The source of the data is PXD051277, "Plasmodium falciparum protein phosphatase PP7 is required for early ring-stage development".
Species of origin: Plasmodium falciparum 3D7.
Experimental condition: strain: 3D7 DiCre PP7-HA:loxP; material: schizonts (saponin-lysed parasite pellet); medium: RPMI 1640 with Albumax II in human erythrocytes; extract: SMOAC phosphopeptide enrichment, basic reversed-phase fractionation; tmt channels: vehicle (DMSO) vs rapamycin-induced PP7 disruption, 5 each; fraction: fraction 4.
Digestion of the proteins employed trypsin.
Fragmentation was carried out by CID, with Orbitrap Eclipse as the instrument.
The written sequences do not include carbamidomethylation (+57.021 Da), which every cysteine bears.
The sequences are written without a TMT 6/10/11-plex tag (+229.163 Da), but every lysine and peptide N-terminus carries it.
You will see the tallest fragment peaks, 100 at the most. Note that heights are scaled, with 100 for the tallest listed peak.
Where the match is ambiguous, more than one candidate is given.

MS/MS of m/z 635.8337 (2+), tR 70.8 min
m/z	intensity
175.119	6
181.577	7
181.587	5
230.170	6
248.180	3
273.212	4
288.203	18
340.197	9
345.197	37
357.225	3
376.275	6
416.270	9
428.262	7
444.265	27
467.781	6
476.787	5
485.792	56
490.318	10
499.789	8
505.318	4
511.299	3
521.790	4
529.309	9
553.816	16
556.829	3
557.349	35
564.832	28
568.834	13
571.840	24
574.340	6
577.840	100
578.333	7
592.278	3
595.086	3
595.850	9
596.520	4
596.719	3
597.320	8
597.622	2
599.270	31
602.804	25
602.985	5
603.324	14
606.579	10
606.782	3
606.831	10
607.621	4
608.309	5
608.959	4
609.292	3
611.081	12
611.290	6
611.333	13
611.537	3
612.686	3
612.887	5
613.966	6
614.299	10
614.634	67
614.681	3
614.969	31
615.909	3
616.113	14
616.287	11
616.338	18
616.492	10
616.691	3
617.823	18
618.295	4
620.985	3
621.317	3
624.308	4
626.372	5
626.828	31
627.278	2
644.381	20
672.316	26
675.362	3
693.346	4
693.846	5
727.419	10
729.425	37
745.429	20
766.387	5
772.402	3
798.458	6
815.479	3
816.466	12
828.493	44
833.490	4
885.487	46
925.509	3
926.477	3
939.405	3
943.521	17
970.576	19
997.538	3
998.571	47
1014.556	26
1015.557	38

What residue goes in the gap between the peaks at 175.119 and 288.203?
The gap amounts to 113.084; the matching residue is leucine or isoleucine (L/I) at residue mass 113.084.

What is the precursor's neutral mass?
That works out to 1269.653 Da: (m/z − 1.00728) × 2.

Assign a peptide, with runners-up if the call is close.
DVLSTAS[Phospho]IR (prob. 0.99)

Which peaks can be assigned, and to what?
mz,ion
998.57,b8-H3PO4+
885.49,b7-H3PO4+
828.49,y8-H3PO4+
345.20,b1+
729.43,y7-H3PO4+
557.35,b3+
626.83,p-H2O++
444.27,b2+
644.38,b4+
745.43,b5+
288.20,y2+
616.34,y6-H3PO4+
816.47,b6+
727.42,b5-H2O+
416.27,a2+
529.31,y5-H3PO4+
428.26,y4-H3PO4+
175.12,y1+
230.17,intact tag
798.46,b6-H2O+
626.37,b4-H2O+
926.48,y8+
357.23,y3-H3PO4+

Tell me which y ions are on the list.
y1, y2 and y8.

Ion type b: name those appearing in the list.
b1, b2, b3, b4, b5 and b6.